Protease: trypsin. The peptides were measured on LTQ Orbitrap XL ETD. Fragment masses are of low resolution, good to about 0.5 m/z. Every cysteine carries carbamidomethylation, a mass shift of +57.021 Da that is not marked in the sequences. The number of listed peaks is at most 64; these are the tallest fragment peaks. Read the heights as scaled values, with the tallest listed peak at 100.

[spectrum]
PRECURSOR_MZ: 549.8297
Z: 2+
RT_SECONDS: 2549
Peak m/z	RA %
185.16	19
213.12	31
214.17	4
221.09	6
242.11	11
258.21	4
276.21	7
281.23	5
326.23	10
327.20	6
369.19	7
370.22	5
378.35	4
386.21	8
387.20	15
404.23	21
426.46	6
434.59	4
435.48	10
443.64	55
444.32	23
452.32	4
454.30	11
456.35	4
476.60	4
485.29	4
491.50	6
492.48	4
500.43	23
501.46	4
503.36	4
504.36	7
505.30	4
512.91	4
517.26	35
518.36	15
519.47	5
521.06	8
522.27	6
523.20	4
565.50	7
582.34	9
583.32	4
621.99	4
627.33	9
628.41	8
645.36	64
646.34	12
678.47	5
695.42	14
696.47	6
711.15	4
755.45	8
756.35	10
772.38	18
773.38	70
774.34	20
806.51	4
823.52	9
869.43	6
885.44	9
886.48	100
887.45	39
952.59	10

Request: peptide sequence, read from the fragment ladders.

From precursor m/z 549.8297 and charge 2+, the neutral mass comes to 1097.645 Da.

y ladder, read from the C-terminal end, beginning with water plus a proton (19.018):
y2 276.21: +257.19 = a gap that could be A + W, or C(+57.02) + P, or E + K/Q, or R + T
y3 404.23: +128.02 = K/Q
y4 517.26: +113.03 = L/I
y5 645.36: +128.10 = K/Q
y6 773.38: +128.02 = K/Q
y7 886.48: +113.10 = L/I
How far from the last y ion to MH+? 212.17 = a gap that could be D + P, or L/I + V

Start at 1.007 (a proton) and follow the b series from the N-terminus:
b2 213.12: +212.11 = a gap that could be D + P, or L/I + V
b3 326.23: +113.11 = L/I
b4 454.30: +128.07 = K/Q
b5 582.34: +128.04 = K/Q
b6 695.42: +113.08 = L/I
b7 823.52: +128.10 = K/Q
b8 952.59: +129.07 = E
Mass difference, last b ion to MH+ minus H2O: 128.05 = K/Q

Putting the steps together: [212.11 Da]L(K/Q)(K/Q)L(K/Q)E(K/Q). This is not a full sequence. L stands for leucine or isoleucine, which have the same mass.

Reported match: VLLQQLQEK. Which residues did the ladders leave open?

- VL: calculated 212.152, observed 212.11
The whole peptide comes to 1097.644 Da, against 1097.645 measured.

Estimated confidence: 99%
Fragment ions:
a2 185.16
b2 213.12
y2-H2O 258.21
y2 276.21
b3 326.23
y3-H2O 386.21
y3-NH3 or y6²⁺ 387.20
y3 404.23
y7²⁺ 443.64
b4 454.30
y8²⁺ 500.43
y4 517.26
y4 M+1 518.36
b5 582.34
b5 M+1 583.32
y5-H2O 627.33
y5 645.36
y5 M+1 646.34
b6-NH3 678.47
b6 695.42
b6 M+1 696.47
y6-H2O 755.45
y6-NH3 756.35
y6 773.38
y6 M+1 774.34
b7-NH3 806.51
b7 823.52
y7-NH3 869.43
y7 886.48
y7 M+1 887.45
b8 952.59